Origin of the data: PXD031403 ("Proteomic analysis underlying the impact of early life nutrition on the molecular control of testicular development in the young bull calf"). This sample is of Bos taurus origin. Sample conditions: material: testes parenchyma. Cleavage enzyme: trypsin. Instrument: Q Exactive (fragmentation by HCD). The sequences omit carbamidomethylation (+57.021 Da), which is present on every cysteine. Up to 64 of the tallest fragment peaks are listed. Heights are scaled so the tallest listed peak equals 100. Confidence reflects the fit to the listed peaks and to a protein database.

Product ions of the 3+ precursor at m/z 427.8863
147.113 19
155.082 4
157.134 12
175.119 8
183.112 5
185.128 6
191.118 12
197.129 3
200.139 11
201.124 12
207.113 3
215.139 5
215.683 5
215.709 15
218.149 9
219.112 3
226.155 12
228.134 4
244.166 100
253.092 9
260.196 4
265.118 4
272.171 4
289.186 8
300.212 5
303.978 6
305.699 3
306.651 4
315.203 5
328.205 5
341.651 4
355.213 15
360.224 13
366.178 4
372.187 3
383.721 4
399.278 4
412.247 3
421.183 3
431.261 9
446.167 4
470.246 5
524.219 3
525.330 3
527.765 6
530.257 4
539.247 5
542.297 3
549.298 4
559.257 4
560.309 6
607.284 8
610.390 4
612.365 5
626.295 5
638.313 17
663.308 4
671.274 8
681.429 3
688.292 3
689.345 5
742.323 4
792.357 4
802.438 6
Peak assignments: 147.113: y1 | 218.149: y2 | 289.186: y3 | 360.224: y4 | 431.261: y5 | 560.309: y6 | 689.345: y7 | 802.438: y8 | 470.246: y9^2 | 527.765: y10^2 | 228.134: b2 | 201.124: y2-NH3 | 542.297: y6-H2O | 559.257: b11-H2O^2 | 200.139: a2 | 366.178: internal LDH
Candidates, best first:
  NLDHIEEAAAAK (confident, 99%)
Molecular formula: C54H88N16O20; Calculated mass: 1280.6361 Da; Precursor mass error: +0.8 ppm; Share of listed intensity explained: 25%; Cleavages seen: 10 of 11; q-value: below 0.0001